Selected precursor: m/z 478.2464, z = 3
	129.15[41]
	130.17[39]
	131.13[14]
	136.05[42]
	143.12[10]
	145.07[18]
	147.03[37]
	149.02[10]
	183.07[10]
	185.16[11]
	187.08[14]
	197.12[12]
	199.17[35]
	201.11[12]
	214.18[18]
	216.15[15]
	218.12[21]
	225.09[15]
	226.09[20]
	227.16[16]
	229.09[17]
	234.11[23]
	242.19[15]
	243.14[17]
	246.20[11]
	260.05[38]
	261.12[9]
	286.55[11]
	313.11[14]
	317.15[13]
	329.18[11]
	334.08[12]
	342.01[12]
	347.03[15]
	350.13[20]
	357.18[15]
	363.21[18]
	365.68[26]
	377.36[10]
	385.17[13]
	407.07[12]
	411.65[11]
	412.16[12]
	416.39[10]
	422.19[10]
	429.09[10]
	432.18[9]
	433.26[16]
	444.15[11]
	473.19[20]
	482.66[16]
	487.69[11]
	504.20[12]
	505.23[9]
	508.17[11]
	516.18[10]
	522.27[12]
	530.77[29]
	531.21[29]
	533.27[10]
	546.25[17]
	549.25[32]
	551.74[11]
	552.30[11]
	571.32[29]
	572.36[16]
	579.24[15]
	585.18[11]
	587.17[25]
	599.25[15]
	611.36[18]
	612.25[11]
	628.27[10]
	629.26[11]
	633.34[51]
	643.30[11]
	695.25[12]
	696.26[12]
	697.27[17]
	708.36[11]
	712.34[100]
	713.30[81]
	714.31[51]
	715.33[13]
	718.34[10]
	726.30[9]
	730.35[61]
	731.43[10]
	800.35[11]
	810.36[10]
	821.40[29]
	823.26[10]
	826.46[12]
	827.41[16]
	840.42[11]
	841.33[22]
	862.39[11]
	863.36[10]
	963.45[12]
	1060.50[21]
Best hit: MQIPTNHTYLSK (99%)
Formula: C63H101N17O19S; Calculated monoisotopic mass: 1431.7180 Da; Error: -0.5 ppm; Intensity explained: 17%; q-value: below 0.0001; Protein match: Xaa-Pro aminopeptidase (Tery_3411, Q10Z13); Protein positions: 1-12; Measured neutral mass: 1431.717 Da; Order not shown by the fragments: M1-Q2, N6-H7, T8-L10
Marked peaks:
129.15 → y1-H2O
136.05 → imm Y
147.03 → y1
234.11 → y2
260.05 → b2
329.18 → y3-H2O
411.65 → b7 2+
530.77 → y9 2+
571.32 → b5
611.36 → y5
862.39 → y7
963.45 → y8
1060.50 → y9

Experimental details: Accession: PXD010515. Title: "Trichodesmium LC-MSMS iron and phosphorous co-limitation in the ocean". Organism of origin: Trichodesmium erythraeum IMS101. Experimental condition: strain: IMS101. enzyme=trypsin. Mass spectrometer used: Orbitrap Fusion. Fragments were measured at unit resolution, so match them within 0.5 m/z.